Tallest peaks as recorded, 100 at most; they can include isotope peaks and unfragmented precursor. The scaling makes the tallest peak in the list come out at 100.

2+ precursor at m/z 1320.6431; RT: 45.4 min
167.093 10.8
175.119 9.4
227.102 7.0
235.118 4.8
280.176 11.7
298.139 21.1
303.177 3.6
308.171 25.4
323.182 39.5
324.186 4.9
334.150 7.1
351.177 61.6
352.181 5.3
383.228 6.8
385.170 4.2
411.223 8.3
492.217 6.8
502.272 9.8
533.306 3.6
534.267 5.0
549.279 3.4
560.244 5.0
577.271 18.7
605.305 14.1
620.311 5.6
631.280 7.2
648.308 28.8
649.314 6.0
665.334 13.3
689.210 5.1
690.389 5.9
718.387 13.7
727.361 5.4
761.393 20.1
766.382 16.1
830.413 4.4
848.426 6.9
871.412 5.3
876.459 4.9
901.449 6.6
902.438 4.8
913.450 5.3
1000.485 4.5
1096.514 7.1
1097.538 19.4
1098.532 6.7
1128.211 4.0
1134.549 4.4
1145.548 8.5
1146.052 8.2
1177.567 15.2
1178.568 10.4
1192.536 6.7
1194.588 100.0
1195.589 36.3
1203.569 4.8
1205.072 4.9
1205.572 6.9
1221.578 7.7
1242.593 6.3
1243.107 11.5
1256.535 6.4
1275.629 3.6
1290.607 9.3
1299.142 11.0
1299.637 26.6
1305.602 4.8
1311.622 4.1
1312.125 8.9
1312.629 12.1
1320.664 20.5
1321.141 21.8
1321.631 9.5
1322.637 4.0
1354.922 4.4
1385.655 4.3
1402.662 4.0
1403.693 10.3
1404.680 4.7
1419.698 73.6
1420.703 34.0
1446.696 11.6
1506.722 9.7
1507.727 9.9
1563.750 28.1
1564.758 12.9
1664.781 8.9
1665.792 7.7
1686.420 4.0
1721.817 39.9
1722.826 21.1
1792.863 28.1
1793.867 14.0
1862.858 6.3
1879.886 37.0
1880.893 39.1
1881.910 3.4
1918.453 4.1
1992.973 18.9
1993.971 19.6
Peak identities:
y1 +R 175.119
y2 +Q 303.177
y4 +AQ 502.272
y5 +Y 665.334
y6 +T 766.382
y7 +F 913.450
y8 +S 1000.485
y9 +P 1097.538
y10 +P 1194.588
y12 +PQ 1419.698
y13 +S 1506.722
y14 +G 1563.750
y16 +GT 1721.817
y17 +A 1792.863
y18 +S 1879.886
y19 +L 1992.973
y22^2+ +PEA 1145.548
y24^2+ +GH 1242.593
b3 +[Carbamyl]-LGH 351.177
b5 +PE 577.271
b6 +A 648.308
b7 +L 761.393
b8 +S 848.426
b12 1134.549
b13 +S 1221.578
b15 +PQ 1446.696
y10-NH3 1177.567
y12-NH3 1402.662
y18-NH3 1862.858
b8-H2O 830.413
b9-H2O 901.449
b13-H2O 1203.569
b22-H2O^2+ 1096.514
a3 323.182
a5 549.279
a6 620.311
p-NH3^2+ 1312.125
PE internal 227.102
HP internal 235.118
PEA internal 298.139
PEAL internal 411.223
a3 13C 324.186
b3 13C 352.181
b6 13C 649.314
y9 13C 1098.532
y22^2+ 13C 1146.052
y10-NH3 13C 1178.568
y10 13C 1195.589
p-NH3^2+ 13C 1312.629
y12 13C 1420.703
y13 13C 1507.727
y14 13C 1564.758
y16 13C 1722.826
y17 13C 1793.867
y18 13C 1880.893
y18 13C2 1881.910
y19 13C 1993.971
Leading candidate: [Carbamyl]-LGHPEALSAGTGSPQPPSFTYAQQR, high
Chemical formula: C115H174N34O38
Theoretical neutral mass: 2639.2728 Da
Mass error: -0.4 ppm
Cleavages seen: 19 of 24
Protein: Zyxin (ZYX, Q15942)
Residues: 296-320
Organism: Homo sapiens
Neutral mass: 2639.272 Da
Stretches of unproven order: G2-H3, P4-E5, G10-T11, P14-Q15, A22-Q23

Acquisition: Organism: Homo sapiens. The sample: clinical group: histologically normal; time: fetal; material: testis; extract: basic reversed-phase peptide fractionation; method: basic reversed-phase fractionation, LTQ Orbitrap Elite; fraction: 09. Digestion was done with trypsin. Precursor fragmentation: HCD.